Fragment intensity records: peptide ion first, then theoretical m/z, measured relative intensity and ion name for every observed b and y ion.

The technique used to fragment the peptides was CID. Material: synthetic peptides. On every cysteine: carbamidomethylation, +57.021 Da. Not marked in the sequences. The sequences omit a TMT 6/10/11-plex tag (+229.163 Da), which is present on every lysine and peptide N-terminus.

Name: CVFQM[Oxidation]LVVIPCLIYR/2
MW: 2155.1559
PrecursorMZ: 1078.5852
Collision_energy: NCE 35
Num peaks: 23
338.182 1 y2
390.201 11 b1
451.266 1 y3
489.269 18 b2
564.350 2 y4
636.338 14 b3
724.381 2 y5
764.396 23 b4
821.434 100 y6
911.432 11 b5
934.518 44 y7
1024.516 14 b6
1033.586 44 y8
1123.584 20 b7
1132.655 23 y9
1222.653 31 b8
1245.739 18 y10
1335.737 35 b9
1392.774 4 y11
1520.833 6 y12
1667.901 9 y13
1766.970 3 y14
1982.052 2 b14

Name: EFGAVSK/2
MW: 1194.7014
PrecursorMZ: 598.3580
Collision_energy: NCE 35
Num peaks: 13
359.213 68 b1
376.276 27 y1
419.255 1 y6 2+
463.308 64 y2
506.281 39 b2
562.376 40 y3
563.303 30 b3
633.413 18 y4
634.340 52 b4
690.435 64 y5
733.408 44 b5
820.440 22 b6
837.503 100 y6

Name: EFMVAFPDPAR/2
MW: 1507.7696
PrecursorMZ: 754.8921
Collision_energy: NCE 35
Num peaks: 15
343.209 81 y3
359.213 5 b1
506.281 7 b2
555.289 4 y5
637.322 12 b3
702.357 5 y6
736.390 19 b4
773.394 5 y7
807.427 24 b5
872.462 5 y8
954.496 34 b6
1003.503 4 y9
1150.571 6 y10
1166.575 100 b8
1334.665 2 b10

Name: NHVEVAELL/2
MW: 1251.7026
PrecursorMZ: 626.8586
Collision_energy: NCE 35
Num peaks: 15
245.186 3 y2
374.229 1 y3
404.729 17 b5 2+
440.248 23 b6 2+
445.266 1 y4
481.272 2 b2
504.769 46 b7 2+
544.334 1 y5
561.311 100 b8 2+
580.340 5 b3
673.377 1 y6
709.383 7 b4
808.451 14 b5
879.489 8 b6
1008.531 8 b7

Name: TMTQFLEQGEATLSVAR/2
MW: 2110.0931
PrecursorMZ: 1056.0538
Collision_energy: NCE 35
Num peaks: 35
331.218 16 b1
345.224 3 y3
432.257 14 y4
452.248 1 y9 2+
462.258 27 b2
545.341 20 y5
563.306 29 b3
580.799 11 y11 2+
637.341 1 y12 2+
646.388 18 y6
691.365 77 b4
710.875 1 y13 2+
717.425 73 y7
774.904 5 y14 2+
838.433 100 b5
846.468 14 y8
903.489 73 y9
951.517 90 b6
1031.548 77 y10
1080.560 91 b7
1160.591 83 y11
1208.618 48 b8
1265.640 13 b9
1273.675 74 y12
1394.682 40 b10
1420.743 71 y13
1465.719 17 b11
1548.802 29 y14
1566.767 8 b12
1649.849 40 y15
1679.851 7 b13
1766.883 4 b14
1780.890 25 y16
1865.952 2 b15
1936.989 13 b16

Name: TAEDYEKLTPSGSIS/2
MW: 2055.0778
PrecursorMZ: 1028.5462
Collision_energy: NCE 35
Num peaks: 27
331.218 3 b1
402.255 4 b2
531.298 11 b3
547.272 23 y6
646.325 68 b4
648.320 34 y7
704.890 38 b8 2+
705.888 2 y11 2+
755.414 93 b9 2+
761.404 1 y8
763.401 3 y12 2+
803.940 6 b10 2+
809.388 8 b5
847.456 24 b11 2+
875.967 23 b12 2+
919.483 100 b13 2+
938.430 25 b6
976.025 82 b14 2+
1118.662 18 y9
1247.704 4 y10
1295.688 16 b7
1408.772 25 b8
1410.768 44 y11
1509.820 42 b9
1525.795 9 y12
1654.837 3 y13
1725.874 4 y14

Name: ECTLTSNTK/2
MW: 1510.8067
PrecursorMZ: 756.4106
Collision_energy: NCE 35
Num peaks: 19
359.213 38 b1
376.276 42 y1
446.769 3 y6 2+
477.323 33 y2
497.293 3 y7 2+
519.243 32 b2
577.308 1 y8 2+
591.366 37 y3
620.291 51 b3
678.398 100 y4
733.375 86 b4
779.446 92 y5
834.423 37 b5
892.530 59 y6
921.455 22 b6
993.578 45 y7
1035.498 33 b7
1136.546 44 b8
1153.608 81 y8

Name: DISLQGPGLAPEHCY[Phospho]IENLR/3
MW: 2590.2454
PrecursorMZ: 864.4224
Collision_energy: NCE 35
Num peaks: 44
288.203 2 y2
345.197 9 b1
402.246 7 y3
458.281 8 b2
524.220 6 y7 2+
531.289 7 y4
545.313 11 b3
592.750 54 y8 2+
644.373 11 y5
657.271 11 y9 2+
658.397 17 b4
705.797 100 y10 2+
741.316 33 y11 2+
772.917 11 b13 2+
786.456 50 b5
797.858 11 y12 2+
826.369 17 y13 2+
843.477 60 b6
852.932 15 b14 2+
874.895 8 y14 2+
887.402 13 y6
903.406 16 y15 2+
940.530 2 b7
967.435 3 y16 2+
974.447 8 b15 2+
997.552 33 b8
1023.977 4 y17 2+
1030.989 16 b16 2+
1047.433 25 y7
1067.493 6 y18 2+
1095.511 15 b17 2+
1110.636 40 b9
1124.035 8 y19 2+
1152.532 11 b18 2+
1181.673 83 b10
1184.492 17 y8
1209.074 12 b19 2+
1278.725 1 b11
1313.534 7 y9
1407.768 8 b12
1410.587 56 y10
1481.624 7 y11
1594.708 1 y12
1651.730 1 y13

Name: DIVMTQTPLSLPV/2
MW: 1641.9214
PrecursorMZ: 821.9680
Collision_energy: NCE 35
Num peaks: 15
328.223 2 y3
557.350 7 b3
625.392 11 y6
688.390 13 b4
726.440 11 y7
789.438 9 b5
854.498 2 y8
917.496 24 b6
955.546 4 y9
1018.544 41 b7
1086.586 4 y10
1228.681 4 b9
1298.739 2 y12
1315.713 7 b10
1428.797 100 b11